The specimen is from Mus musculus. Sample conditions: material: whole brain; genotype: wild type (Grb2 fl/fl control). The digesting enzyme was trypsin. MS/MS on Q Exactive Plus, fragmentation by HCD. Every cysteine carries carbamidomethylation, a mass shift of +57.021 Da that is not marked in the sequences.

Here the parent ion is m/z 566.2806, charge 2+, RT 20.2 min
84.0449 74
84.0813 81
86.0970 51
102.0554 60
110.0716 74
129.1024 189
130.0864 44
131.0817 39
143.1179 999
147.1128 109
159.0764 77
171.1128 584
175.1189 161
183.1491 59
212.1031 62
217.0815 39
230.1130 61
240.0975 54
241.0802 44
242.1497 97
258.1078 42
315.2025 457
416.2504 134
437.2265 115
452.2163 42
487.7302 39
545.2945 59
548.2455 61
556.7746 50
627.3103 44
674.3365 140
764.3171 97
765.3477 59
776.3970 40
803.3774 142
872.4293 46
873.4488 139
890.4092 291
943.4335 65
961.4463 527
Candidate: AVASEEETPAK, probability 99%
Mods: none
Formula: C47H78N12O20
Calculated mass: 1130.5455 Da
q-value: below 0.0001
Source protein: Neurofilament heavy polypeptide (Nefh, P19246)
Residues: 962-972
Residues whose order the peaks leave open: A1-V2, P9-A10
Interpreted peaks: {"143.1179": "a(2)", "171.1128": "b(2)", "961.4463": "y(9)", "315.2025": "y(3)", "890.4092": "y(8)", "129.1024": "y(1)-18", "803.3774": "y(7)", "674.3365": "y(6)", "416.2504": "y(4)", "147.1128": "y(1)", "242.1497": "b(3)", "84.0813": "imm(K-17)", "159.0764": "int. AS", "84.0449": "imm(E-18)", "943.4335": "y(9)-18", "102.0554": "imm(E)", "545.2945": "y(5)", "130.0864": "y(1)-17", "217.0815": "int. SE", "131.0817": "int. AS-28"}